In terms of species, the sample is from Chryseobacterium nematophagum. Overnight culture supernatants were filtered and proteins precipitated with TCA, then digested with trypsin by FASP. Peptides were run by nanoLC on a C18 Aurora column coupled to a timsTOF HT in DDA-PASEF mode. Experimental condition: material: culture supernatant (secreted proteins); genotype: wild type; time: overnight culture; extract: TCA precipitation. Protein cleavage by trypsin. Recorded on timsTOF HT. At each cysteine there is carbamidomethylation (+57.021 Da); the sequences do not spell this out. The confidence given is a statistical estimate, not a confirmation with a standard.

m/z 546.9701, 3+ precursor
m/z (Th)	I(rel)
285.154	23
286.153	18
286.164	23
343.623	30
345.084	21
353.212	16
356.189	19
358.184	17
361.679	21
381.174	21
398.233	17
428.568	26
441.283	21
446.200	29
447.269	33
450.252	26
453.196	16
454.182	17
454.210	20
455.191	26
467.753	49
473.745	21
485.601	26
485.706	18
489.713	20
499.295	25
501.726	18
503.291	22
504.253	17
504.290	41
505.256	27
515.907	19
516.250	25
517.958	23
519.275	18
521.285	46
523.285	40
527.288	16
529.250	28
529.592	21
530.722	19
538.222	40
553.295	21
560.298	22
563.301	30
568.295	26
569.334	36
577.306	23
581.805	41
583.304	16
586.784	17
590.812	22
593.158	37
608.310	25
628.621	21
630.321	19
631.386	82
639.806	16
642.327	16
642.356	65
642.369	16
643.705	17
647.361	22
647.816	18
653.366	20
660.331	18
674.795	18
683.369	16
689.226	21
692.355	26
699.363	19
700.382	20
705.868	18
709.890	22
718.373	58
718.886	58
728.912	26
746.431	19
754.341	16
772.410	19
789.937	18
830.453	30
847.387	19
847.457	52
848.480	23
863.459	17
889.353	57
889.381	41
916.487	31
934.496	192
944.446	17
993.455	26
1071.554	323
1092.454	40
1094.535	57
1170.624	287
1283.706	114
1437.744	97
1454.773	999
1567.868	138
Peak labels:
| m/z | ion |
|---|---|
| 503.291 | y5 |
| 631.386 | y6 |
| 847.457 | y8 |
| 934.496 | y9 |
| 467.753 | y9++ |
| 1071.554 | y10 |
| 1170.624 | y11 |
| 1283.706 | y12 |
| 642.356 | y12++ |
| 1454.773 | y14 |
| 1567.868 | y15 |
| 356.189 | b4 |
| 353.212 | b7++ |
| 916.487 | y9-H2O |
| 577.306 | y11-NH3++ |
| 1437.744 | y14-NH3 |
| 718.886 | y14-H2O++ |
| 560.298 | b11-NH3++ |
| 285.154 | int. LGN |
Putative peptide: ALGNIVHSTDKGGTIR (99%)
Calculated monoisotopic mass: 1637.8849 Da
Precursor error: +2.2 ppm
Intensity explained: 57%
Bonds covered: 9 of 15
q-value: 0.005
Protein: Teneurin-like YD-shell domain-containing protein (D1632_10710, A0A3M7LBY0)
Position in protein: 647-662
Organism: Chryseobacterium nematophagum
Observed mass: 1637.888 Da
Peptide ends: one end was not made by the enzyme